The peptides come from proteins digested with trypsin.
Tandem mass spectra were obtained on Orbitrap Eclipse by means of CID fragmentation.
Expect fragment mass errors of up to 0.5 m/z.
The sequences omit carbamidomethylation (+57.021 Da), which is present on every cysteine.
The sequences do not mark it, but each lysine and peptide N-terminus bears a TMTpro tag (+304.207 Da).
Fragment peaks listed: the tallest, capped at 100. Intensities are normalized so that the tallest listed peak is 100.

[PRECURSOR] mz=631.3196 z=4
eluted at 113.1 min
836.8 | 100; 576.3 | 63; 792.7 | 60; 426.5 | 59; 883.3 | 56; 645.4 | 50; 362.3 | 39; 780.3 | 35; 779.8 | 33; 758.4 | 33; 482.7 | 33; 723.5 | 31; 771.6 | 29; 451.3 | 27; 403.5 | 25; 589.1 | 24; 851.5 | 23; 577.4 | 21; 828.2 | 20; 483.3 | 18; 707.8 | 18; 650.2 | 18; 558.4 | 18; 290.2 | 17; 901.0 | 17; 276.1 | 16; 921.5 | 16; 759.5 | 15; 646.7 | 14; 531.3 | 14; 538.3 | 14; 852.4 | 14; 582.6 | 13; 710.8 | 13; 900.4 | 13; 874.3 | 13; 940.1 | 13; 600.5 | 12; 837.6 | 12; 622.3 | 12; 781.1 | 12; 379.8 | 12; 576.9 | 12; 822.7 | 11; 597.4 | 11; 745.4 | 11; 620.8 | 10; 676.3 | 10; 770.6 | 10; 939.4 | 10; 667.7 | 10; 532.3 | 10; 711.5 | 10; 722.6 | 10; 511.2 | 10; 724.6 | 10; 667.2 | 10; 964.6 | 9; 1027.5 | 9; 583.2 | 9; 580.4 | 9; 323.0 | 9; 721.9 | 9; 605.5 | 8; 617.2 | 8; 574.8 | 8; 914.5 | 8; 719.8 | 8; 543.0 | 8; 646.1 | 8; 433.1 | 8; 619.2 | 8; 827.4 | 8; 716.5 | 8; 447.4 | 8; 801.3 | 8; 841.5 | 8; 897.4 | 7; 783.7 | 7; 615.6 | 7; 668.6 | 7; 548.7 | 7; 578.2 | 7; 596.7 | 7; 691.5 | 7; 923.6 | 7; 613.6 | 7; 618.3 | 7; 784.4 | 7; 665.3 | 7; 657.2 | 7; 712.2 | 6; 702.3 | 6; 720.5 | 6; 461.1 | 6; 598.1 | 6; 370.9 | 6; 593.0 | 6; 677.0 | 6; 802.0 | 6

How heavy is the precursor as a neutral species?
Neutral mass: 2521.249 Da; formula: (m/z − 1.00728) × 4.

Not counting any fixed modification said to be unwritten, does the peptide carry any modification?
No, none to report.

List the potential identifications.
AAEFQLNDSASYYLNQLDR (confidence 99%)

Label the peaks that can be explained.
* 290.2 = y2
* 447.4 = b2
* 531.3 = y4
* 558.4 = b3-H2O
* 576.3 = b3
* 622.3 = y10²⁺
* 645.4 = y5
* 665.3 = y11²⁺
* 676.3 = b10²⁺
* 723.5 = b4
* 724.6 = b4 iso1
* 758.4 = y6
* 759.5 = y6 iso1
* 780.3 = y13²⁺
* 836.8 = y14²⁺
* 851.5 = b5
* 852.4 = b5 iso1
* 883.3 = b13²⁺
* 900.4 = y15²⁺
* 921.5 = y7
* 939.4 = b14²⁺
* 964.6 = b6

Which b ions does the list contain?
b2, b3, b4, b5, b6, b10, b13 and b14.

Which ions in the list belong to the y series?
y2, y4, y5, y6, y7, y10, y11, y13, y14 and y15.